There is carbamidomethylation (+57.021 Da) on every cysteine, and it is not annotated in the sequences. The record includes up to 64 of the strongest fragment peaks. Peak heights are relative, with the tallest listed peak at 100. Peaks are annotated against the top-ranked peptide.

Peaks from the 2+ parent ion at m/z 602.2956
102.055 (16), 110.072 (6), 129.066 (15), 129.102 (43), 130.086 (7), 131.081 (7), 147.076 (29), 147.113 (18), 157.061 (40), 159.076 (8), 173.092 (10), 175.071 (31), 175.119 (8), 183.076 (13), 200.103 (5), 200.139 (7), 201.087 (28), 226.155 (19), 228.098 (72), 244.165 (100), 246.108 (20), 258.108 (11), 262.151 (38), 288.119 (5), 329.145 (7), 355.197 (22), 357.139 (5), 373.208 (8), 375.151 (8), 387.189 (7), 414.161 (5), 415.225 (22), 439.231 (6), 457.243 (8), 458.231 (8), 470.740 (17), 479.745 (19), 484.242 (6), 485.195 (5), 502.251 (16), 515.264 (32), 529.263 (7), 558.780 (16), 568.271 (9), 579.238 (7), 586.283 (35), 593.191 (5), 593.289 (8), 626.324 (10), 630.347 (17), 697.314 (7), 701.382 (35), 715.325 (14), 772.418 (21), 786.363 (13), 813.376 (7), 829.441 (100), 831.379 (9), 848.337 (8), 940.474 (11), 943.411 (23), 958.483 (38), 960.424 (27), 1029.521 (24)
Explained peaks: 147.113 y1+, 244.165 y2+, 373.208 y3+, 502.251 y4+, 630.347 y5+, 701.382 y6+, 772.418 y7+, 829.441 y8+, 415.225 y8++, 958.483 y9+, 479.745 y9++, 1029.521 y10+, 515.264 y10++, 558.780 y11++, 175.071 b2+, 246.108 b3+, 375.151 b4+, 831.379 b9+, 960.424 b10+, 129.102 y1-H2O+, 130.086 y1-NH3+, 226.155 y2-H2O+, 355.197 y3-H2O+, 484.242 y4-H2O+, 940.474 y9-H2O+, 470.740 y9-H2O++, 157.061 b2-H2O+, 228.098 b3-H2O+, 357.139 b4-H2O+, 414.161 b5-H2O+, 485.195 b6-H2O+, 813.376 b9-H2O+, 147.076 a2+, 593.289 parent-H2O++, 129.066 int GA, 131.081 int SA-CO, 159.076 int SA, 173.092 int AE-CO, 183.076 int AE-H2O, 200.103 int GAA, 200.139 int AK, 201.087 int AE, 258.108 int AEG, 288.119 int SAE, 329.145 int AEGA, 387.189 int KEE, 102.055 imm(E)
Sequence: SSAEGAAKEEPK (prob. 99%)
Chemical formula: C49H82N14O21; Calculated mass: 1202.5779 Da; Error: -1.0 ppm; Share of listed intensity explained: 82%; Bonds covered: 11 of 11; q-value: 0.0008; Peptide ends: one end was not made by the enzyme; Residues whose order the peaks leave open: none

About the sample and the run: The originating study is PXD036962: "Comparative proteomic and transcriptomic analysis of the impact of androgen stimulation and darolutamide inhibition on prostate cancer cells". The specimen is from Homo sapiens. Sample details: strain: VCaP; material: prostate cancer cell line. Protease for the digest: trypsin. Spectra were acquired by HCD fragmentation; the instrument was Q Exactive Plus.